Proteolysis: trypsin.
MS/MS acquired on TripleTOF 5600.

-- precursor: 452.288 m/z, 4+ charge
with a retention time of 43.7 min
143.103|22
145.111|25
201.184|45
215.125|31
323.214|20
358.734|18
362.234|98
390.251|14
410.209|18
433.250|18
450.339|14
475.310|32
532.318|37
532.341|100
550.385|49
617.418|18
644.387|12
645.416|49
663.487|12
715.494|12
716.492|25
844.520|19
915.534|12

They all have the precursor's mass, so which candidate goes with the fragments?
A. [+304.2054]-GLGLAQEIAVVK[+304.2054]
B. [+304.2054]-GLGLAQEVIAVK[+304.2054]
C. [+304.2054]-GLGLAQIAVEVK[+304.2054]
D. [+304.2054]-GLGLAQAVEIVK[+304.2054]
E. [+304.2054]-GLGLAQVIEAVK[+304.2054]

D, peptide [+304.2054]-GLGLAQAVEIVK[+304.2054].

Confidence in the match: very high
Peak assignments:
m/z 362.234: b1
m/z 475.310: b2
m/z 532.341: b3
m/z 550.385: y2
m/z 645.416: b4
m/z 663.487: y3
m/z 844.520: b6
m/z 915.534: b7